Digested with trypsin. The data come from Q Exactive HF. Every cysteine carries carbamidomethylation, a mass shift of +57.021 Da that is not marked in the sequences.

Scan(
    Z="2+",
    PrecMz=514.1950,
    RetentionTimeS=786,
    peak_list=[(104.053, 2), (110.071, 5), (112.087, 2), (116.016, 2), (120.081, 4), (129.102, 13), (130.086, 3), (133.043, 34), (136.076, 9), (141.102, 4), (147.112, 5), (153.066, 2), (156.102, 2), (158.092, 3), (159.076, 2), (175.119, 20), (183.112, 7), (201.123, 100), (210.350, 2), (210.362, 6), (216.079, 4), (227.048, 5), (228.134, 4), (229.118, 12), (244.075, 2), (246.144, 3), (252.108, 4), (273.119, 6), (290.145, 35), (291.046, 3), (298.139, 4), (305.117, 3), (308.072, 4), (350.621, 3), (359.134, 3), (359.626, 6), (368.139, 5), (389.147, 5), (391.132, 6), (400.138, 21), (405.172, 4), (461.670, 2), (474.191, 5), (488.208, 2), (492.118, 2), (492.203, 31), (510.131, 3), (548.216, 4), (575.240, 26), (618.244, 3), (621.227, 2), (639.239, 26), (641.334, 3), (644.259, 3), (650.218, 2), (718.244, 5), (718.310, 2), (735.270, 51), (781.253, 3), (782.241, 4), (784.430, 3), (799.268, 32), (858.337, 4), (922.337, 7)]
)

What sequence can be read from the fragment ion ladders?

The precursor's neutral mass is 1026.375 Da, given m/z 514.1950 and charge 2+.

From a start of water plus a proton (19.018), the y ions read from the C-terminal end:
y1 175.119: +156.101 = R
y2 290.145: +115.026 = D
y3 405.172: +115.027 = D
y4 492.203: +87.031 = S
y5 639.239: +147.036 = M(+15.99)
y6 799.268: +160.029 = C(+57.02)
Subtract the last y ion from the whole peptide (MH+): 228.11 = a gap that fits D + L/I, or E + V (order open)

The b series is read from the N-terminus and starts from a proton (1.007):
b2 229.118: +228.111 = a gap that fits D + L/I, or E + V, or M + P (order open)
b3 389.147: +160.029 = C(+57.02)

Together the steps give {228.111}CM(+15.99)SDDR, with each open stretch written as its mass.

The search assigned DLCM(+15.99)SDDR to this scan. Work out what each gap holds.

The gap of 228.111 is DL, calculated 228.111.
Whole peptide: calculated 1026.375 Da, measured 1026.375.

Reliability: very high
Peak assignments: 104.053 [imm. M]; 112.087 [imm. R-NH3]; 133.043 [imm. C(cam)]; 158.092 [y1-NH3]; 175.119 [y1]; 201.123 [a2]; 229.118 [b2]; 273.119 [y2-NH3]; 290.145 [y2]; 308.072 [internal CM(+15.99)]; 368.139 [y6-CH4SO++]; 389.147 [b3]; 391.132 [y6-H2O++]; 400.138 [y6++]; 405.172 [y3]; 474.191 [y4-H2O]; 492.203 [y4]; 510.131 [internal CM(+15.99)SD]; 575.240 [y5-CH4SO]; 621.227 [y5-H2O]; 639.239 [y5]; 735.270 [y6-CH4SO]; 781.253 [y6-H2O]; 782.241 [y6-NH3]; 799.268 [y6]